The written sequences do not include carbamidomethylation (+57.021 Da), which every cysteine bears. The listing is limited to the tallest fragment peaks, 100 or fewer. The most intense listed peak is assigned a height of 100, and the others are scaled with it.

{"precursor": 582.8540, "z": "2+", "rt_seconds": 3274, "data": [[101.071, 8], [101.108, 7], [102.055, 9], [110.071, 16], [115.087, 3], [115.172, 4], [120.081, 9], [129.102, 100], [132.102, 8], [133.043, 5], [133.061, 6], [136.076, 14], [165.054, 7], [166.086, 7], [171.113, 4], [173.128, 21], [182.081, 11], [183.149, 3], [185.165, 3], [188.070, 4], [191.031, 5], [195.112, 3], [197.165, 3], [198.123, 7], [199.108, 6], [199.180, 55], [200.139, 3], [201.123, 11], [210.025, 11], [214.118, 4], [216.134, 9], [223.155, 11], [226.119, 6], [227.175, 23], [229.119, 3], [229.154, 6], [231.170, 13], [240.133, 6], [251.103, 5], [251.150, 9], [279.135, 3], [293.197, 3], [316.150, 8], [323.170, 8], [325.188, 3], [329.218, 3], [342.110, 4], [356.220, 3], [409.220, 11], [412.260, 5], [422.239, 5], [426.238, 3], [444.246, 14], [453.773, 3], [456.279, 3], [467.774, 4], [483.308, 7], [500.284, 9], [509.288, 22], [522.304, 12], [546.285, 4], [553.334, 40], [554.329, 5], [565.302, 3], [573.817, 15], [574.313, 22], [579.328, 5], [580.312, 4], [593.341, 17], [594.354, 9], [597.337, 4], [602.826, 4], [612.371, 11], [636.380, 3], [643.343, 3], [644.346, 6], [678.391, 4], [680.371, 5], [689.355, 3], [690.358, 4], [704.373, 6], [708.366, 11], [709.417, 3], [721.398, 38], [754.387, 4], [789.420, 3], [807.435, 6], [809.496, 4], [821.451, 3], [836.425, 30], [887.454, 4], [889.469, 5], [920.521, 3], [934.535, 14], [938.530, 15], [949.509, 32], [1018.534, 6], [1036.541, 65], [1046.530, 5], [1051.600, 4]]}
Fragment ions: {"y(1) +L": 132.102, "y(2) +V": 231.170, "y(4) +PQ": 456.279, "y(5) +P": 553.334, "y(8) +EKQ": 938.530, "b(2) +II": 227.175, "b(3) +E": 356.220, "b(5) +KQ": 612.371, "b(6) +P": 709.417, "b(8) +PQ": 934.535, "b(8)(2+)": 467.774, "y(8)-H2O": 920.521, "a(2)": 199.180, "internal QPP": 323.170, "internal PQV": 325.188, "internal PPQV": 422.239, "immonium Q": 101.071, "immonium K": 101.108, "immonium E": 102.055}
Sequence: IIEKQPPQVL (almost certain, 99%)
Molecular formula: C54H93N13O15
Share of listed intensity explained: 23%
Bond coverage: 6 of 9
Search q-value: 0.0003
Measured neutral mass: 1163.693 Da
Residues whose order the peaks leave open: K4-Q5, P7-Q8
Probable co-eluting peptide: KSLDQAISRF (2+), giving y(1) 166.086, b(2) 216.134, b(3) 329.218, y(3) 409.220, b(4) 444.246, y(4) 522.304, y(5) 593.341, b(6) 643.343, y(6) 721.398, y(7) 836.425, y(8) 949.509, y(9) 1036.541

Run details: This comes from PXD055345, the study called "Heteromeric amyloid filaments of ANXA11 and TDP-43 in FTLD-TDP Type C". Organism of origin: Homo sapiens. Conditions of this sample: material: prefrontal cortex, sarkosyl-insoluble filament extract; clinical group: FTLD-TDP type C; extract: sarkosyl-insoluble, chymotrypsin digest; fraction: 3. Proteins were cut into peptides with chymotrypsin. Measured on Q Exactive Plus (HCD).